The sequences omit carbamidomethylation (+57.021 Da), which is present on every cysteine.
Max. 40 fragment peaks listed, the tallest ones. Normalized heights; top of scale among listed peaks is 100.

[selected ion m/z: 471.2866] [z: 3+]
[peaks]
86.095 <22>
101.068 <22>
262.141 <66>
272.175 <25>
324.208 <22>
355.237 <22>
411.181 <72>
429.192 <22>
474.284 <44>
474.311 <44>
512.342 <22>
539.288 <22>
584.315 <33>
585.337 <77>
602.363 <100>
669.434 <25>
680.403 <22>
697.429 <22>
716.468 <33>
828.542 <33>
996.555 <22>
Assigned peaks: y2 262.141, y4 474.284, y5 602.363, y7 828.542, b5 584.315, b6 697.429, y5-NH3 585.337, y9-NH3 996.555, b6-NH3 680.403, a2 272.175, internal QLL 355.237, imm. L/I 86.095
Sequences that fit: {"LWVGQLLQLVDK": "90%"}
Mods: none; Formula: C67H110N16O17; Precursor error: +10.2 ppm; Cleavages seen: 5 of 11; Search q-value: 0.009; Source protein: [F-actin]-monooxygenase MICAL1 (MICAL1, Q8TDZ2); Species: Homo sapiens; Observed mass: 1410.838 Da; Residues the ladder does not order: L1-Q5, L9-V10, D11-K12

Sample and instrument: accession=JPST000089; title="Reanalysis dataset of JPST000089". Biological source: Homo sapiens. Conditions of this sample: strain: TIG-120; material: dermal fibroblast cells. Digestion was done with trypsin. Acquisition was done on TripleTOF 5600.